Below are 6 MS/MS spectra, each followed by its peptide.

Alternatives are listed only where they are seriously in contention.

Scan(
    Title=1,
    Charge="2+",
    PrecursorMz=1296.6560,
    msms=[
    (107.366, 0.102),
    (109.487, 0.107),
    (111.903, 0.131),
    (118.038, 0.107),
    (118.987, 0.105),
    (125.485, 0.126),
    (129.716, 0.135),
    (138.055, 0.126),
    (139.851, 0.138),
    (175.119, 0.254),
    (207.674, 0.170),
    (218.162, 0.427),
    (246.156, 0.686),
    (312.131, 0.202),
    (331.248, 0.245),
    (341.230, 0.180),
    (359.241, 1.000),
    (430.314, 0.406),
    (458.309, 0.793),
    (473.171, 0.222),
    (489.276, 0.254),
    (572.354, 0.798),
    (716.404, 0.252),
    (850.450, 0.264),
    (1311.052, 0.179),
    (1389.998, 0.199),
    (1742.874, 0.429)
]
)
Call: (+144.10)-TLVNYDPMDEIQIAEINSQVR
Confidence: 0.90
Chemical formula: C109[13C]3H182N29[15N]O38S
Matched intensity: 77%
Protein's organism: Mus musculus
Fragment matches:
y1 175.119
y4 489.276
y6 716.404
y15 1742.874
b1 246.156
b2 359.241
b3 458.309
b4 572.354
b6 850.450
b2-H2O 341.230
a1 218.162
a2 331.248
a3 430.314
internal-PMDE 473.171

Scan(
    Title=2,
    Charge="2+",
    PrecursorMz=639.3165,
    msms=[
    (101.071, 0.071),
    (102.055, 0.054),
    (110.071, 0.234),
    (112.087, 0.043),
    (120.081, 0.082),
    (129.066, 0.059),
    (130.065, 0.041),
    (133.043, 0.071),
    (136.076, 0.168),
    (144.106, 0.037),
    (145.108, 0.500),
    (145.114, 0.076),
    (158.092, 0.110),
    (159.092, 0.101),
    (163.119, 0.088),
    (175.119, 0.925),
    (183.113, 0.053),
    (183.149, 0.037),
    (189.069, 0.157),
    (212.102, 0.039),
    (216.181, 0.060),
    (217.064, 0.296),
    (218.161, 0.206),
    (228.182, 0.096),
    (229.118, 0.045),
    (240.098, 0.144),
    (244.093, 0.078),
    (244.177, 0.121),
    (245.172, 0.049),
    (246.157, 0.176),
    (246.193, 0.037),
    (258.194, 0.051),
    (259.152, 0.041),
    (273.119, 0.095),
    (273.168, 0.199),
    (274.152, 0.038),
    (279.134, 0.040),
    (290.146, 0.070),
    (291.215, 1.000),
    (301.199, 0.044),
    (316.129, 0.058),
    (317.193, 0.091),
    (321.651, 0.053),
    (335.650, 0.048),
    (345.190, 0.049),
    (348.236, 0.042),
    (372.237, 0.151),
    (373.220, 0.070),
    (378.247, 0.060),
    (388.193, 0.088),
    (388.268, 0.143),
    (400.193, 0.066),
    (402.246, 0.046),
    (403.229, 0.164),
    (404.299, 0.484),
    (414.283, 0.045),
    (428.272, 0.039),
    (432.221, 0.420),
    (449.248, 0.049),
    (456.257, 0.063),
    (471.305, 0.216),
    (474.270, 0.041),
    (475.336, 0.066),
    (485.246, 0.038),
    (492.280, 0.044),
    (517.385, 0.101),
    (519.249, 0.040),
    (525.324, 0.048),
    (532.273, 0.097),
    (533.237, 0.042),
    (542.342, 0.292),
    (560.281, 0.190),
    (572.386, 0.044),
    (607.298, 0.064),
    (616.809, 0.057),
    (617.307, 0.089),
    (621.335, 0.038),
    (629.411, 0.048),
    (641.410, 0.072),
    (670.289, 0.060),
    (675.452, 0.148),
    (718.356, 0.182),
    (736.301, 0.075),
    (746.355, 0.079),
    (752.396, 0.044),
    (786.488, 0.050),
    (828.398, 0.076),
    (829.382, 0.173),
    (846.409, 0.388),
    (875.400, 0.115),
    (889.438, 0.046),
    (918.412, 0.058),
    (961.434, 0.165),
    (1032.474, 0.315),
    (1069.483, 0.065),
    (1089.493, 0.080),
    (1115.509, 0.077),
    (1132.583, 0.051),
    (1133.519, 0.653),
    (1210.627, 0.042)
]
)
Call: (+144.10)-TADQWEIDR
Confidence: 0.99
Chemical formula: C52[13C]3H84N15[15N]O19
Matched intensity: 38%
Fragment matches:
y1 175.119
y2 290.146
y3 403.229
y4 532.273
y5 718.356
y6 846.409
y7 961.434
y8 1032.474
b1 246.157
b2 317.193
b3 432.221
b4 560.281
b5 746.355
b6 875.400
y1-NH3 158.092
y2-NH3 273.119
y6-H2O 828.398
y6-NH3 829.382
a1 218.161
imm(Q) 101.071
imm(E) 102.055
imm(R-NH3) 112.087
imm(W) 159.092
cleaved tag 145.108

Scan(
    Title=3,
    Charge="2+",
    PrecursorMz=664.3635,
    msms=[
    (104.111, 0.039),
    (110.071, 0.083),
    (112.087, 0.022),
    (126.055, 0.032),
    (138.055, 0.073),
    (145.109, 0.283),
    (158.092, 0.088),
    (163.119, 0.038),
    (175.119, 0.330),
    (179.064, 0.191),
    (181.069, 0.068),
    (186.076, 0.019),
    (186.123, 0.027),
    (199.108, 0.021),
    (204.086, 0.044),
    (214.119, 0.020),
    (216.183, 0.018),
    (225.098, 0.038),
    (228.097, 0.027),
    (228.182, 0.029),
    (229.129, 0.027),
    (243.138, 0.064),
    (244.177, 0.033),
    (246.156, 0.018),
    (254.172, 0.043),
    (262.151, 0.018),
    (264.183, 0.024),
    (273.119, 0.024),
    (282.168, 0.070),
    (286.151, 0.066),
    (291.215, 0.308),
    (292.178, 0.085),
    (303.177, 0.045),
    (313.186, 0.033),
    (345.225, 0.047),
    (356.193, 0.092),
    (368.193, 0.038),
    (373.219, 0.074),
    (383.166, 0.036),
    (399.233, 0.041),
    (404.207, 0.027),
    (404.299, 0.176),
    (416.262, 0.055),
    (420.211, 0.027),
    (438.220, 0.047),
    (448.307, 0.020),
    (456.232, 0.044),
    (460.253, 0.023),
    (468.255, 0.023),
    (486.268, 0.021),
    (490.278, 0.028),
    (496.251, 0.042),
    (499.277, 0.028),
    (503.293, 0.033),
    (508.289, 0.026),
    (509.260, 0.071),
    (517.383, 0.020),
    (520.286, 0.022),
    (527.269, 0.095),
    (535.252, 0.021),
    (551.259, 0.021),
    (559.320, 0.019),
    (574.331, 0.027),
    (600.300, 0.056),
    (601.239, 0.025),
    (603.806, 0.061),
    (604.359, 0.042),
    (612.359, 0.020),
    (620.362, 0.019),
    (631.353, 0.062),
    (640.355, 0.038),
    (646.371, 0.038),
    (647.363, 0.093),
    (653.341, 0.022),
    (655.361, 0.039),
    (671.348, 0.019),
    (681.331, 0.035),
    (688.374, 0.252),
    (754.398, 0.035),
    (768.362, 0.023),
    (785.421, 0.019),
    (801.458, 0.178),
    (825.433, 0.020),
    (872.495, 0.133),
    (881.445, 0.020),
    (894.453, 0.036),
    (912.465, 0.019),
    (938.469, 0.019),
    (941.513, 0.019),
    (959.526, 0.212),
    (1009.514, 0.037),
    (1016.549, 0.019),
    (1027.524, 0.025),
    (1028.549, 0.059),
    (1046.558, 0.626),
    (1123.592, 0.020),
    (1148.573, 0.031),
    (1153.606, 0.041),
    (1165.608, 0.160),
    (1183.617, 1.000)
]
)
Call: (+144.10)-HSSALGGASLGAR
Confidence: 0.99
Chemical formula: C52[13C]3H94N19[15N]O18
Matched intensity: 47%
Protein's organism: Mus musculus
Fragment matches:
y1 175.119
y2 246.156
y3 303.177
y4 416.262
y5 503.293
y6 574.331
y7 631.353
y8 688.374
y9 801.458
y10 872.495
y11 959.526
y12 1046.558
b1 282.168
b3 456.232
b4 527.269
b5 640.355
b7 754.398
b8 825.433
b9 912.465
b12 1153.606
y1-NH3 158.092
y2-NH3 229.129
y3-NH3 286.151
y4-NH3 399.233
y5-NH3 486.268
y8-NH3 671.348
y11-H2O 941.513
y12-H2O 1028.549
b3-H2O 438.220
b4-H2O 509.260
b9-H2O 894.453
a1 254.172
a4 499.277
a5 612.359
precursor-H2O 2+ 655.361
internal-GGAS 273.119
imm(H) 110.071
imm(R-NH3) 112.087
cleaved tag 145.109

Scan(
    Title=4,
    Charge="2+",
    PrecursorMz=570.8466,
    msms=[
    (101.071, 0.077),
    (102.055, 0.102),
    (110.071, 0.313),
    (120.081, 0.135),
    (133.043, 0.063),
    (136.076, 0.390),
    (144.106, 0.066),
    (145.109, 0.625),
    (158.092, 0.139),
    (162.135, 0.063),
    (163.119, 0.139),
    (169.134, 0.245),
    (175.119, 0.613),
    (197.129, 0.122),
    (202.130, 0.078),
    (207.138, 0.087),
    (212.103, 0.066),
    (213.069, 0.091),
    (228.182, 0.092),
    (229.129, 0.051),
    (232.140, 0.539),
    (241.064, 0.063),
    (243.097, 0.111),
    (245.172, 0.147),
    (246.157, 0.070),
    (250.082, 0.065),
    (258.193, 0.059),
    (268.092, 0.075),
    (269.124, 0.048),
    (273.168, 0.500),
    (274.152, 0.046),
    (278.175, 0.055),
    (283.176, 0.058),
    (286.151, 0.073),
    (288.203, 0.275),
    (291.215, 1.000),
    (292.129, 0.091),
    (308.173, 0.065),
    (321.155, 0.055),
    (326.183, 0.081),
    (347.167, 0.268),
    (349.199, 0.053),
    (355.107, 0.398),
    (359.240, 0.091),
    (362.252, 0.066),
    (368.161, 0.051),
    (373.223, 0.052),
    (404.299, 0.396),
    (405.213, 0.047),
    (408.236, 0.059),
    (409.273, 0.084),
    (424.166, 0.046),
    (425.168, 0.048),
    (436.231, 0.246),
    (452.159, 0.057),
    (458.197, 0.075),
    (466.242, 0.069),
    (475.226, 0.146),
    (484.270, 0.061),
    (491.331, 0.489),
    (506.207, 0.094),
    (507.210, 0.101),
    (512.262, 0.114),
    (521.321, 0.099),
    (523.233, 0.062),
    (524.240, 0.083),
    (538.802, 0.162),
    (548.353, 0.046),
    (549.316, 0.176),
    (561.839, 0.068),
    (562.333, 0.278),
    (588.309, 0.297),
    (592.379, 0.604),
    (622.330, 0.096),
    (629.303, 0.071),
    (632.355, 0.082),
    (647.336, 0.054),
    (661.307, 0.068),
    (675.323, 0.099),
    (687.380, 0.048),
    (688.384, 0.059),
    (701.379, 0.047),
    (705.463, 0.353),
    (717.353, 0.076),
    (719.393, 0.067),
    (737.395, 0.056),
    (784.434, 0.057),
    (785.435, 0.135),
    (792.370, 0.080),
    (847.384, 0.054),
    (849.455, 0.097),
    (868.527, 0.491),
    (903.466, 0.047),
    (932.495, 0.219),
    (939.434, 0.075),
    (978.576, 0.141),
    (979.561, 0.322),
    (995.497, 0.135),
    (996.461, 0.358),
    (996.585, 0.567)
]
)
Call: (+144.10)-QYLTSLK(+144.10)
Confidence: 0.99
Chemical formula: C47[13C]6H89N11[15N]2O14
Matched intensity: 38%
Protein's organism: Mus musculus
Fragment matches:
y1 291.215
y2 404.299
y3 491.331
y4 592.379
y5 705.463
y6 868.527
b1 273.168
b2 436.231
b3 549.316
b5 737.395
b4-H2O 632.355
a1 245.172
a2 408.236
a3 521.321
precursor-H2O 2+ 561.839
precursor-NH3 2+ 562.333
imm(Q) 101.071
imm(Y) 136.076
cleaved tag 145.109

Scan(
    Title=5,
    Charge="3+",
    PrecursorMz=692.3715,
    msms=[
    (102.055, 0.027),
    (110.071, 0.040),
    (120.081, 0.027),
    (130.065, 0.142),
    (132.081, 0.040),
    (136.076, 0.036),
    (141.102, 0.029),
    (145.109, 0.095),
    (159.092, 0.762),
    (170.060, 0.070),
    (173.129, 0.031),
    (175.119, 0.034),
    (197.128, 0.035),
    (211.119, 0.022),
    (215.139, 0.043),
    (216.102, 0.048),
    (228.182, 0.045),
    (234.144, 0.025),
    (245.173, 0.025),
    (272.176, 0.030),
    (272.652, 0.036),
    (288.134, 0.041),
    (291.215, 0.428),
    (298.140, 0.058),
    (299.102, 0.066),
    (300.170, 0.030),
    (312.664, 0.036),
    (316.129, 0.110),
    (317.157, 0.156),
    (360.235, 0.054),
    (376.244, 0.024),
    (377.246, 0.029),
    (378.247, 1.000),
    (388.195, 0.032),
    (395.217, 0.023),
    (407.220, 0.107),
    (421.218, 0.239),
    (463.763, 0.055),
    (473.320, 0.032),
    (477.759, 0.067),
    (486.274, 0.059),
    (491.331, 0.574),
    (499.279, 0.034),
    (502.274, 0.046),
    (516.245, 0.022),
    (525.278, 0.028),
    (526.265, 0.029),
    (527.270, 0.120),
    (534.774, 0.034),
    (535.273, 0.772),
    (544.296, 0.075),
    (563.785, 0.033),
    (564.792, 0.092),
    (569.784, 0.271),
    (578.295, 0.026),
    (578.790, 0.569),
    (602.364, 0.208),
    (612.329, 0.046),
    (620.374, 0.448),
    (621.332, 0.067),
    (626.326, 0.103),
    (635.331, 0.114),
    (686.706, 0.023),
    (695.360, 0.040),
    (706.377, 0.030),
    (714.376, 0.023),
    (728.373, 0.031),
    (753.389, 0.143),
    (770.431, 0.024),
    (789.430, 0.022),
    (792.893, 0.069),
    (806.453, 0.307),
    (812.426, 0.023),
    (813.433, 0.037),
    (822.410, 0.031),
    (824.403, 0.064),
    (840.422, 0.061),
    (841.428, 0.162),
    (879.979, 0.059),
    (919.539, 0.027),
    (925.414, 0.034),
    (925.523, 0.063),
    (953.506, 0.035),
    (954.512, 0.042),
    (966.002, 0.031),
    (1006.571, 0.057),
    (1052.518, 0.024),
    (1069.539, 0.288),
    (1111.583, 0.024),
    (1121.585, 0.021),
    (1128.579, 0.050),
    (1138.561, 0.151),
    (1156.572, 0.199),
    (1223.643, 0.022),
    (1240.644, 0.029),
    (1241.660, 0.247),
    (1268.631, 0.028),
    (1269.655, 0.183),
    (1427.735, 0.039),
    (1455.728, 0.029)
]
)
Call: (+144.10)-GDARPAEIDSLWEISK(+144.10)
Confidence: 0.99
Chemical formula: C86[13C]6H147N23[15N]2O29
Matched intensity: 81%
Protein's organism: Mus musculus
Fragment matches:
y1 291.215
y2 378.247
y3 491.331
y4 620.374
y5 806.453
y6 919.539
y7 1006.571
y14 2+ 879.979
b2 317.157
b3 388.195
b4 544.296
b4 2+ 272.652
b7 841.428
b7 2+ 421.218
b8 954.512
b8 2+ 477.759
b9 1069.539
b9 2+ 535.273
b10 1156.572
b10 2+ 578.790
b11 1269.655
b11 2+ 635.331
b12 1455.728
b12 2+ 728.373
b13 2+ 792.893
y2-H2O 360.235
y3-H2O 473.320
y4-H2O 602.364
y5-NH3 789.430
y5-NH3 2+ 395.217
b4-NH3 527.270
b5-NH3 2+ 312.664
b6-NH3 695.360
b7-NH3 824.403
b9-NH3 1052.518
b9-H2O 2+ 526.265
b10-H2O 1138.561
b10-H2O 2+ 569.784
b11-H2O 2+ 626.326
b14-H2O 2+ 840.422
a7 813.433
a10 1128.579
a11 1241.660
a12 1427.735
internal-LW-CO 272.176
internal-WE-CO 288.134
internal-PAE 298.140
internal-LW 300.170
internal-WE 316.129
internal-SLWE 516.245
imm(E) 102.055
imm(W) 159.092
cleaved tag 145.109

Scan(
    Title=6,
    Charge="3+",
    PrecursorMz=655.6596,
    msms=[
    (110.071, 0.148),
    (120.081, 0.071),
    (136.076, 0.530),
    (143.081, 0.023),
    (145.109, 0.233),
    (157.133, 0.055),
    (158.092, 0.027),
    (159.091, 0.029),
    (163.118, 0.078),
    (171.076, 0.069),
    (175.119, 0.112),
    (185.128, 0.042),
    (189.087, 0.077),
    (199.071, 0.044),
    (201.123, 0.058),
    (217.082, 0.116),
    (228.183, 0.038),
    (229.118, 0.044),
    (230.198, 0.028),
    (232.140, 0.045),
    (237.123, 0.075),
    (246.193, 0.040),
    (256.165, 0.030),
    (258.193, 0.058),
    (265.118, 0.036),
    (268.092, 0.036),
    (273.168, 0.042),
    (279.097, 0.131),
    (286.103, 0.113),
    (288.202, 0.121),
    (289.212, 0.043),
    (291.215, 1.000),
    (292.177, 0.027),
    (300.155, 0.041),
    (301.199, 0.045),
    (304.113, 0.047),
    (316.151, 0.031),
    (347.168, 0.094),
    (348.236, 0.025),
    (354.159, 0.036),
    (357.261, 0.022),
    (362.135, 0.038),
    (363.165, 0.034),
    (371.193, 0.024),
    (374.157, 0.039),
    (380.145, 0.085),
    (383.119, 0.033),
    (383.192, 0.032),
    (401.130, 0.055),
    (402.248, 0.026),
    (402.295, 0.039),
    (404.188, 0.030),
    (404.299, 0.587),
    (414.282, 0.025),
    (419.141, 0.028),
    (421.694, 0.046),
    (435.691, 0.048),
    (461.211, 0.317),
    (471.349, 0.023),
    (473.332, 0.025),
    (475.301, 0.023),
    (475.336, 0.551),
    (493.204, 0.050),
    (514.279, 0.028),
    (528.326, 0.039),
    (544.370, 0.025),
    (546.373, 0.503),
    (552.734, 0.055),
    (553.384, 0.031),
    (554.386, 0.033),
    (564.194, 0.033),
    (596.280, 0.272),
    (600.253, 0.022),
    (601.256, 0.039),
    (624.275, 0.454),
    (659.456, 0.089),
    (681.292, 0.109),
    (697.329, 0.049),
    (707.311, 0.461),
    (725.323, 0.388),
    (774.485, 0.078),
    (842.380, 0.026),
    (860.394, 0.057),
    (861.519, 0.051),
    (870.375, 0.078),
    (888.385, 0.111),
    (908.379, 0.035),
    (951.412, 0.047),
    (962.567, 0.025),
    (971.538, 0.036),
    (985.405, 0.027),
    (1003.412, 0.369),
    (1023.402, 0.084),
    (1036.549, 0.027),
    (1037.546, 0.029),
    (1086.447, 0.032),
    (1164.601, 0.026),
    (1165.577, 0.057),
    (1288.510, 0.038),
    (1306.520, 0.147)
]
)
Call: (+144.10)-SDGGYTYDTSDLAAIK(+144.10)
Confidence: 0.99
Chemical formula: C80[13C]6H133N19[15N]2O31
Matched intensity: 77%
Protein's organism: Mus musculus
Fragment matches:
y1 291.215
y2 404.299
y3 475.336
y4 546.373
y5 659.456
y6 774.485
y7 861.519
y8 962.567
b1 232.140
b2 347.168
b3 404.188
b4 461.211
b5 624.275
b6 725.323
b7 888.385
b8 1003.412
b11 1306.520
b6-H2O 707.311
b7-H2O 870.375
b8-H2O 985.405
b9-H2O 1086.447
b11-H2O 1288.510
a5 596.280
a6 697.329
a7 860.394
internal-AA 143.081
internal-LA-CO 157.133
internal-TS-H2O 171.076
internal-LA 185.128
internal-TS 189.087
internal-DT-H2O 199.071
internal-DL-CO 201.123
internal-DT 217.082
internal-DL 229.118
internal-YT-CO 237.123
internal-LAA 256.165
internal-YT 265.118
internal-YD 279.097
internal-DTS-H2O 286.103
internal-DLA 300.155
internal-DTS 304.113
internal-SDL 316.151
internal-TYD-H2O 362.135
internal-DLAA 371.193
internal-TYD 380.145
internal-DTSD 419.141
imm(Y) 136.076
cleaved tag 145.109

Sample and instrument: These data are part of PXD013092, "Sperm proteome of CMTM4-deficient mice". Sample source (organism): Mus musculus. Enzymatic digestion was performed using trypsin. Measured on Q Exactive.